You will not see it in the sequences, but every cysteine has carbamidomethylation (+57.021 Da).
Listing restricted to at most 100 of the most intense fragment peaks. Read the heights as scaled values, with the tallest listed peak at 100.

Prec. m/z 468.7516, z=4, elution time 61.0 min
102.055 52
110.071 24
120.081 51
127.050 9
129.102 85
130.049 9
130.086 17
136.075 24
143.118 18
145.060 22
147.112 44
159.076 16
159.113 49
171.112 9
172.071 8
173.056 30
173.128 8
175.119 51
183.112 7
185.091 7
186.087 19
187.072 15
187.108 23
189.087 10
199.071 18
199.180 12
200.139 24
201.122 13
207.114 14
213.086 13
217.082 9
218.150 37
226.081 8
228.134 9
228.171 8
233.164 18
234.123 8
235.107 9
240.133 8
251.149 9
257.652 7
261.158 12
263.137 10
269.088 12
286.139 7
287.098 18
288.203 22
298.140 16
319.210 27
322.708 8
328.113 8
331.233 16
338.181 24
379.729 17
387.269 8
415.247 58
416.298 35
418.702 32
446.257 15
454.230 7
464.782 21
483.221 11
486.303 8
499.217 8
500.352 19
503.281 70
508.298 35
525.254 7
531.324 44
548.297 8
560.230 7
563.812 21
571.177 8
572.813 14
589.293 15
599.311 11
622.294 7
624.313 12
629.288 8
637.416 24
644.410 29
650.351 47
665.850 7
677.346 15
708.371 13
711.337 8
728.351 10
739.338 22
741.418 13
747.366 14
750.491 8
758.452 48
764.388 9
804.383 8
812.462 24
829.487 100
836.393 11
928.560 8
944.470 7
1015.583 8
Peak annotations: 175.119 y1 +R, 288.203 y2 +L, 416.298 y3 +K, 531.324 y4 +D, 644.410 y5 +L, 322.708 y5 2+, 758.452 y6 +N, 379.729 y6 2+, 829.487 y7 +A, 415.247 y7 2+, 928.560 y8 +V, 464.782 y8 2+, 1015.583 y9 +S, 508.298 y9 2+, 665.850 y12 2+ +GEE, 228.171 b2 +VK, 599.311 b6, 728.351 b7 +E, 200.139 y3-NH3 2+, 257.652 y4-NH3 2+, 741.418 y6-NH3, 812.462 y7-NH3, 563.812 y10-H2O 2+, 454.230 b4-NH3, 263.137 b5-NH3 2+, 711.337 b7-NH3, 102.055 imm E
Peptide matches:
#1 VKENAGEESVANLDKLR | 0.99
Modified residues: none; Precursor mass error: +1.3 ppm; Bonds covered: 13 of 16; Measured neutral mass: 1870.977 Da; Residues the ladder does not order: V1-K2, E3-A5

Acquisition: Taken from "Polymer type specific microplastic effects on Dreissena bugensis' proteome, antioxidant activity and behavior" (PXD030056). Sample source (organism): Dreissena rostriformis bugensis. The sample: material: digestive gland. Enzyme: trypsin. The measurements were made on Q Exactive HF-X.